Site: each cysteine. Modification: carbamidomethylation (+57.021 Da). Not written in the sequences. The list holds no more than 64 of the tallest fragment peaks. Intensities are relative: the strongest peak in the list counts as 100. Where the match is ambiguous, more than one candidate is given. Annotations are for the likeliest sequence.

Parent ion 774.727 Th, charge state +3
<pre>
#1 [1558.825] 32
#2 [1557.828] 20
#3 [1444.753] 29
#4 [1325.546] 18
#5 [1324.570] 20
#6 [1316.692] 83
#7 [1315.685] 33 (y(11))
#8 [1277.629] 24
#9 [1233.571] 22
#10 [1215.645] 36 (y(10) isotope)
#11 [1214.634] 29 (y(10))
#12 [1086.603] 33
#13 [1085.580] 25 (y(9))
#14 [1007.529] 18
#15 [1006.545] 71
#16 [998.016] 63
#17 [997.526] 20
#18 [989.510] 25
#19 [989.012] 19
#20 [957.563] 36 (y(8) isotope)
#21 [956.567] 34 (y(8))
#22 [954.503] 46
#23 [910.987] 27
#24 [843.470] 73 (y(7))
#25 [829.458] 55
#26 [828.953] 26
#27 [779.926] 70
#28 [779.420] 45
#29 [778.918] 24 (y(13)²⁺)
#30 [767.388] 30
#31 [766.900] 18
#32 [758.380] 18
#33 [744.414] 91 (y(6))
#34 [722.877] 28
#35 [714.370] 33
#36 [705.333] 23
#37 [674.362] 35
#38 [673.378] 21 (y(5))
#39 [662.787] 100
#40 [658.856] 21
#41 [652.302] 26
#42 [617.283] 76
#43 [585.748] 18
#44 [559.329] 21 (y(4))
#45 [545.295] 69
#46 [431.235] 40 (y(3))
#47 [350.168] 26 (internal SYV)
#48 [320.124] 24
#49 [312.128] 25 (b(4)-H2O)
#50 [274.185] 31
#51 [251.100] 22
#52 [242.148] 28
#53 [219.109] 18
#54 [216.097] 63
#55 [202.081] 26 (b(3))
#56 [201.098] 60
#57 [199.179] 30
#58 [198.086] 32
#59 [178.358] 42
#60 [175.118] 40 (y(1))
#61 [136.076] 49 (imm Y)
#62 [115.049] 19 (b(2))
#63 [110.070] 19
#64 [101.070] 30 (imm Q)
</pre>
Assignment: GGSQSSYVLQTEELVANKQQR (0.99)
Modified residues: none
Formula: C97H160N30O36
Calculated monoisotopic mass: 2321.1612 Da
Bond coverage: 13 of 20
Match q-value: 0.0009
Species: Homo sapiens
Precursor neutral mass: 2321.159 Da
Termini: one end was not made by the enzyme
Stretches of unproven order: Q4-V8, L9-Q10

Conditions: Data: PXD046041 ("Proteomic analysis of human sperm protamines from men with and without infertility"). Sample origin: Homo sapiens. Experimental condition: material: sperm; extract: acid-extracted protamines, gel bands of protamine 1 and 2. Protease used: trypsin. Measurements were performed with Orbitrap Fusion Lumos as the instrument.